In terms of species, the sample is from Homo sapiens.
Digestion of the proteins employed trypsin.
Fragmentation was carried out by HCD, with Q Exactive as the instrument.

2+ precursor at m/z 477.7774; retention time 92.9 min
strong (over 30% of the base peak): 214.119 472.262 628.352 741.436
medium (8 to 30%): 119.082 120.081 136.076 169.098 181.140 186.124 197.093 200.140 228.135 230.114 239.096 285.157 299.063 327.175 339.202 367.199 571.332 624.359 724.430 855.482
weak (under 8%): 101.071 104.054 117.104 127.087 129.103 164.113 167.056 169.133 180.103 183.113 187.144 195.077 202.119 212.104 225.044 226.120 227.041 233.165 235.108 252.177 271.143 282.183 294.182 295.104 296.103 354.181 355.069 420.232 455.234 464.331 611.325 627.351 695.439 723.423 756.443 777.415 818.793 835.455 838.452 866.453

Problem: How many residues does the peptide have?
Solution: It contains 9 residues.

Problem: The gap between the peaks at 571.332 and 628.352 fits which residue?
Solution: Gap 57.020: glycine (G), residue mass 57.021.

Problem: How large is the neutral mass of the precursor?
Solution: 953.540 Da. Working: subtract the proton mass 1.00728 from the m/z, then multiply by 2.

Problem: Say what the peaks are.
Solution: 181.140 y1; 472.262 y4; 571.332 y5; 628.352 y6; 741.436 y7; 855.482 y8; 214.119 b2; 164.113 y1-NH3; 327.175 y2-NH3; 455.234 y4-NH3; 611.325 y6-NH3; 838.452 y8-NH3; 197.093 b2-NH3; 367.199 b4-NH3; 186.124 a2; 200.140 int(NL-CO); 228.135 int(NL); 235.108 int(AY); 285.157 int(NLG); 136.076 Imm-Y

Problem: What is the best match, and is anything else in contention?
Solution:
* VNLGVGAYR(+6.02) (0.99)